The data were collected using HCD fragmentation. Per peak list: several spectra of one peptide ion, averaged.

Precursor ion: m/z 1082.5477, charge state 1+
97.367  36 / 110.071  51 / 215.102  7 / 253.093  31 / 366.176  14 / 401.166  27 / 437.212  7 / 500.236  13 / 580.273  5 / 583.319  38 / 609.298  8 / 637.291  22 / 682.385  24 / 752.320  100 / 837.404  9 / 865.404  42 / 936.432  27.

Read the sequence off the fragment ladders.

Converting the precursor at m/z 1082.5477 (1+) to neutral mass gives 1081.540 Da.

Here is the b series, read from the N-terminus and starting from a proton (1.007):
b2 215.102: +214.095 = maybe D + V; order not shown
b? 401.166: +186.064 = maybe W, or A + D, or E + G; order not shown
b? 500.236: +99.070 = V
b? 637.291: +137.055 = H
b? 752.320: +115.029 = D
b? 865.404: +113.084 = L/I
b? 936.432: +71.028 = A
The whole peptide (MH+ - H2O) lies 128.11 above the last b ion, matching K

Sequence with mass gaps: <gap 214.095><gap 186.064>VHDLAK. Any L could be I.

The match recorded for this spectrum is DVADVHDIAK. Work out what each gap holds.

214.095: DV, 214.095 by calculation
186.064: AD, 186.064 by calculation
Peptide mass: 1081.540 Da (calculated).

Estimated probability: 99%
Peak identities: 110.071 (imm H), 215.102 (b2), 253.093 (int HD), 366.176 (int HDI), 401.166 (b4), 437.212 (int HDIA), 500.236 (b5), 583.319 (y5), 609.298 (a6), 637.291 (b6), 682.385 (y6), 752.320 (b7), 837.404 (a8), 865.404 (b8), 936.432 (b9)